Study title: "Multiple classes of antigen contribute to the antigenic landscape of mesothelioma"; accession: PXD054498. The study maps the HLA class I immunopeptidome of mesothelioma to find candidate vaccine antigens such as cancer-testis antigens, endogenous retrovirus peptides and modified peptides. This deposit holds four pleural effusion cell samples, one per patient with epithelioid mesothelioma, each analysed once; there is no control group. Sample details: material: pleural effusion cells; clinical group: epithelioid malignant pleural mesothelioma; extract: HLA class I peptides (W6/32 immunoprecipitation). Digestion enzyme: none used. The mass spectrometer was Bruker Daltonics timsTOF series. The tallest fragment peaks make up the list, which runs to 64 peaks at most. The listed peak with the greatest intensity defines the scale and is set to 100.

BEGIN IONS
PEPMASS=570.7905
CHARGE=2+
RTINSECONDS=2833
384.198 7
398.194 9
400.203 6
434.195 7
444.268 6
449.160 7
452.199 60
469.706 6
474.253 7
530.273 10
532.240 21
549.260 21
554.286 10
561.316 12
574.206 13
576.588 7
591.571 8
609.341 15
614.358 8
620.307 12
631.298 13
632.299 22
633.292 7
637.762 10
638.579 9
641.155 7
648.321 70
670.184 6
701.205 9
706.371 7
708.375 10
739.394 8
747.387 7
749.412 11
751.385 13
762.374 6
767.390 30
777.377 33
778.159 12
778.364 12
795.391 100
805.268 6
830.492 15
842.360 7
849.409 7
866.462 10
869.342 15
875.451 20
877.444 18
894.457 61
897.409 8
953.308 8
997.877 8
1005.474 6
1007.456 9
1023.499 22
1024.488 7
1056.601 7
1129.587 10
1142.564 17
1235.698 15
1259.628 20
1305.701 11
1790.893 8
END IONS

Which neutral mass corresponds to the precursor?
Evaluating 2 × (m/z − 1.00728) gives 1139.566 Da.

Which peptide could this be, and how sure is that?
QHWPVFVEV (0.99)

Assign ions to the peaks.
b6 2+ (398.194), b3-H2O (434.195), b3 (452.199), int(WPVF) (530.273), b4-NH3 (532.240), b4 (549.260), b5-NH3 (631.298), b5 (648.321), a6 (767.390), b6-H2O (777.377), b6-NH3 (778.364), b6 (795.391), a7 (866.462), y7 (875.451), b7-NH3 (877.444), b7 (894.457), b8-H2O (1005.474), b8 (1023.499), b8 isotope (1024.488)

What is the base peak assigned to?
m/z 795.391 is labelled b6, which refers to the first 6 residues (QHWPVF), charge 1+.

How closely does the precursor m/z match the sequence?
The theoretical m/z is 570.7955, which gives an error of -8.7 ppm.

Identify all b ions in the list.
b3, b4, b5, b6, b7 and b8.

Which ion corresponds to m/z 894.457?
The ion observed at m/z 894.457 is b7. It represents the first 7 residues (QHWPVFV), charge 1+.